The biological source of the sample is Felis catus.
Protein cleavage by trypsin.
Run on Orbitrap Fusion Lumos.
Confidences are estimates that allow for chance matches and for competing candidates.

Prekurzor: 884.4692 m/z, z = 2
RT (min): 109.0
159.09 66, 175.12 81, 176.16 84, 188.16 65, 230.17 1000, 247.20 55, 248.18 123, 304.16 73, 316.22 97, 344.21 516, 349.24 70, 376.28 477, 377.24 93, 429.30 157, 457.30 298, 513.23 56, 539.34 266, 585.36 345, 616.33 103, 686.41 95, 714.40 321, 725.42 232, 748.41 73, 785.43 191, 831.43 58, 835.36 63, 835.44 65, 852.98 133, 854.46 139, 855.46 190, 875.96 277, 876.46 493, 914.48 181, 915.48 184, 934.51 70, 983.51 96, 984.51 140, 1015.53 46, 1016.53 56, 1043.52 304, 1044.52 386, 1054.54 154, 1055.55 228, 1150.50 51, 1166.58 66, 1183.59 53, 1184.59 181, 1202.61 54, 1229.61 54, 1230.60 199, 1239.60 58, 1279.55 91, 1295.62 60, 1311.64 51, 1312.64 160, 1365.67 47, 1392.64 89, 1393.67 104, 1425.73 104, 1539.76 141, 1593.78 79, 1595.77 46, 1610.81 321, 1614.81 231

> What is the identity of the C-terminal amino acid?
Lysine (K).

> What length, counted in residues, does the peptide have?
Number of residues: 10.

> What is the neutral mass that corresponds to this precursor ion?
The neutral mass is 1766.924 Da, from (m/z − 1.00728) × 2.

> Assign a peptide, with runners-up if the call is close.
(tmt)-NLQEAEEWYK(tmt), 0.99

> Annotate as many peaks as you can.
{"159.09": "imm. W", "230.17": "whole tag", "316.22": "a1+", "344.21": "b1+", "376.28": "y1+", "429.30": "a2+", "457.30": "b2+", "539.34": "y2+", "585.36": "b3+", "714.40": "b4+", "725.42": "y3+", "785.43": "b5+", "854.46": "y4+", "875.96": "precursor-NH3++", "876.46": "precursor-NH3++ M+1", "914.48": "b6+", "915.48": "b6+ M+1", "983.51": "y5+", "1015.53": "a7+", "1016.53": "a7+ M+1", "1043.52": "b7+", "1044.52": "b7+ M+1", "1054.54": "y6+", "1183.59": "y7+", "1229.61": "b8+", "1311.64": "y8+"}

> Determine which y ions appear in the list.
y1, y2, y3, y4, y5, y6, y7 and y8.

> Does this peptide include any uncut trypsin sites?
There are none.

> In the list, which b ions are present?
b1, b2, b3, b4, b5, b6, b7 and b8.

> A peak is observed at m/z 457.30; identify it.
The ion at m/z 457.30 is b2+, corresponding to the first 2 residues (NL), charge 1+.